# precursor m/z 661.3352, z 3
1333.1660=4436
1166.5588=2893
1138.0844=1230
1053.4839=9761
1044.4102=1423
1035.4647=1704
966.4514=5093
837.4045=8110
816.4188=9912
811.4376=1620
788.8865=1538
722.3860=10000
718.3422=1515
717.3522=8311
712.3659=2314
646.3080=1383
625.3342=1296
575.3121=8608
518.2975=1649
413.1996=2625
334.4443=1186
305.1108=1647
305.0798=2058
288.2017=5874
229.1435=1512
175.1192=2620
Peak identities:
y6	722.3860
b8	816.4188
y9	1053.4839
y5	575.3121
b7	717.3522
y7	837.4045
y2	288.2017
y8	966.4514
y10	1166.5588
y1	175.1192
y9-H2O	1035.4647
y4	518.2975
b6	646.3080
Proposed peptide: KEPSFGAVLSEDFGTEIR [0.99]
PTMs: none | Monoisotopic mass: 1980.9793 Da | Mass error: +2.3 ppm | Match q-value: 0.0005 | Protein: Sulfite reductase [NADPH] subunit beta (SMACR_07163, A0A8S8ZTY8) | Taxon: Sordaria macrospora | Residues the ladder does not order: K1-G6, T15-E16

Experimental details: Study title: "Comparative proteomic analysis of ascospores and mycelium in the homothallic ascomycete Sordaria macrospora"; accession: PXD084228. Sample: Sordaria macrospora. The sample: genotype: wild type; medium: SWG medium. Proteins were proteolysed with trypsin. The mass spectrometer used was Q Exactive HF, with HCD as the fragmentation method.